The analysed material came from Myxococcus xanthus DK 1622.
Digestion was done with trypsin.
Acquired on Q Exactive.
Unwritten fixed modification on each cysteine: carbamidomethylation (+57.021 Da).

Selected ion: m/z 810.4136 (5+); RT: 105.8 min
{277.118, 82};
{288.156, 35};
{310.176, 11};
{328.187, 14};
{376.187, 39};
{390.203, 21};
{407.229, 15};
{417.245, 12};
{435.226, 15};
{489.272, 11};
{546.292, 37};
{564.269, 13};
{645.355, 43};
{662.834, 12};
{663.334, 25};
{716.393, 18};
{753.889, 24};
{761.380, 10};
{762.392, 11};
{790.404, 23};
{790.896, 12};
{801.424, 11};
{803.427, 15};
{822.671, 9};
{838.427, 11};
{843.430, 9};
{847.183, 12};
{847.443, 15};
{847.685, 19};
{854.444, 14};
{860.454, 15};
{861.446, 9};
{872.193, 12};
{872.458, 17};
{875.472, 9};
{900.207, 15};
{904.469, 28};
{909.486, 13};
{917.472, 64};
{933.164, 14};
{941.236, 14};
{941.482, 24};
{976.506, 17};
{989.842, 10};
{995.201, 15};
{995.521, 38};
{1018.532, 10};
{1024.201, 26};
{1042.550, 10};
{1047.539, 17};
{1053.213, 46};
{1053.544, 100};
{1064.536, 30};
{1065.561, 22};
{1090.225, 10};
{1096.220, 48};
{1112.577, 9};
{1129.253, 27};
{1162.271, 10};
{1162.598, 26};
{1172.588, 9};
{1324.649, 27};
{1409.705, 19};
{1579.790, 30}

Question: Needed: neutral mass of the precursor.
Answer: 4047.032 Da, which is the difference m/z − 1.00728 multiplied by 5.

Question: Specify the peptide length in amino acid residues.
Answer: It contains 38 residues.

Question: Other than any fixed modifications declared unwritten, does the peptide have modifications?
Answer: Modifications to report: none.

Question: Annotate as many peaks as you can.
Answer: {"417.245": "y3", "546.292": "y4", "645.355": "y5", "716.393": "y6", "803.427": "y7", "860.454": "y8", "917.472": "y9", "1064.536": "y10", "1324.649": "y12", "662.834": "y12++", "1579.790": "y15", "790.404": "y15++", "854.444": "y16++", "976.506": "y18++", "1172.588": "y22++", "909.486": "y25+++", "933.164": "y26+++", "995.201": "y28+++", "1024.201": "y29+++", "1053.213": "y30+++", "1096.220": "y31+++", "1129.253": "y32+++", "1162.271": "y33+++", "288.156": "b3", "435.226": "b4", "564.269": "b5", "663.334": "b6", "762.392": "b7", "995.521": "b28+++", "843.430": "y8-NH3", "1162.598": "b22-NH3++", "407.229": "a4", "277.118": "int(FE)", "310.176": "int(EVV-H2O)", "328.187": "int(EVV)", "376.187": "int(FEV)", "390.203": "int(LFE)", "489.272": "int(LFEV)", "1053.544": "y30+++ iso1"}

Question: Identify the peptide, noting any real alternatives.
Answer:
  SSLFEVVESSGEALLRPHTGPFKPGTPYFGGSAVELER (0.99)

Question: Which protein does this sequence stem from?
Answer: HAD superfamily (Subfamily IG) hydrolase, 5'-nucleotidase (MXAN_7091, Q1CWL9), residues 261 to 298.

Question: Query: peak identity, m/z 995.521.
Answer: The ion observed at m/z 995.521 is b28+++. It represents the first 28 residues (SSLFEVVESSGEALLRPHTGPFKPGTPY), charge 3+.